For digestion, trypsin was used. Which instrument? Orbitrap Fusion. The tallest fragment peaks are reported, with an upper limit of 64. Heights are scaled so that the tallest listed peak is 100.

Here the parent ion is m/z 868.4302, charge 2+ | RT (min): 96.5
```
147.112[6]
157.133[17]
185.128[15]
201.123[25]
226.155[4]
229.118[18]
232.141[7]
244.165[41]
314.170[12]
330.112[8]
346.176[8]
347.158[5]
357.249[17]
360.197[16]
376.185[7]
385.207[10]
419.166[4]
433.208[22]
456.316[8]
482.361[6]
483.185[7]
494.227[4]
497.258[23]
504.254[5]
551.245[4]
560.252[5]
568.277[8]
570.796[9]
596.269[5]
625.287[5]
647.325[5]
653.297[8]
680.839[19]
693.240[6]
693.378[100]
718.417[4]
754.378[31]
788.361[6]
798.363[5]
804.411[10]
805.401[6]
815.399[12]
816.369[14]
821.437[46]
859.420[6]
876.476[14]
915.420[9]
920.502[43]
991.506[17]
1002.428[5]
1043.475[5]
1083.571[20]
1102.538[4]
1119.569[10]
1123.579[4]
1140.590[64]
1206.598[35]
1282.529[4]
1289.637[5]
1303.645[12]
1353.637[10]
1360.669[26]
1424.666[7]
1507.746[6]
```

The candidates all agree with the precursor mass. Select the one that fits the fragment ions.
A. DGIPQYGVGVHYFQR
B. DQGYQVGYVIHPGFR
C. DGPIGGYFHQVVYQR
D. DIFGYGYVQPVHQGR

Selected: D, DIFGYGYVQPVHQGR.

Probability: 99%
Peak labels:
a2: 201.123
b2: 229.118
y2: 232.141
y3: 360.197
b3: 376.185
b4: 433.208
y4: 497.258
a5: 568.277
y10^2: 570.796
b5: 596.269
b6: 653.297
y12^2: 680.839
y6: 693.378
y13^2: 754.378
y7-NH3: 804.411
y7: 821.437
precursor-H2O^2: 859.420
b8: 915.420
y8: 920.502
b9: 1043.475
y9: 1083.571
y10-NH3: 1123.579
y10: 1140.590
y11: 1303.645
y12: 1360.669
y13: 1507.746
Further peaks fit a co-eluting peptide: AIEAM[Oxidation]SQDGTFDVLPK [z=2] - y1 147.112, b2 185.128, y2 244.165, b3 314.170, y3 357.249, b4 385.207, y4 456.316, y6 718.417, y8 876.476, y9 991.506, y10 1119.569, y11 1206.598, b12 1282.529, y12 1353.637, y13 1424.666